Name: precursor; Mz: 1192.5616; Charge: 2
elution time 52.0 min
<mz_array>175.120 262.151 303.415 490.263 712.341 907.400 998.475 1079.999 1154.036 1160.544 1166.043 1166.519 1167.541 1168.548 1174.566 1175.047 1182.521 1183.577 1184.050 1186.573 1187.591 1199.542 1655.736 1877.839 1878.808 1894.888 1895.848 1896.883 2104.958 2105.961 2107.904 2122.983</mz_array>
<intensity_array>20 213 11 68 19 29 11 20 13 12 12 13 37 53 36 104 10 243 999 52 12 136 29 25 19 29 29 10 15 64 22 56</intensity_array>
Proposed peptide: QPYPSRPPFDNQHSQDLDSR, very likely, 90%
Molecular formula: C102H150N32O35
Explained intensity: 67%
Bond coverage: 7 of 19
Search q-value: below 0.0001
Source protein: Tight junction protein 1 (TJP1, Q07157)
Order not shown by the fragments: Q1-P2, P4-R6, P7-D10, N11-D16, L17-D18
Peaks accounted for: y(1) 175.120 | y(2) 262.151 | y(4) 490.263 | y(10) 1199.542 | y(14) 1655.736 | y(17)++ 998.475 | y(18)++ 1079.999 | y(10)-NH3 1182.521 | b(6)-NH3 712.341 | b(10)-NH3 1168.548 | b(16)-NH3 1877.839 | b(18)-H2O 2104.958 | prec-NH3++ 1184.050

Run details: Organism of origin: Homo sapiens. Conditions of this sample: material: anti-Flag immunoprecipitate from whole-cell lysate; extract: Flag affinity pull-down, SDS-PAGE gel bands. Enzyme: trypsin. The mass spectrometer used was Q Exactive HF, with HCD as the fragmentation method.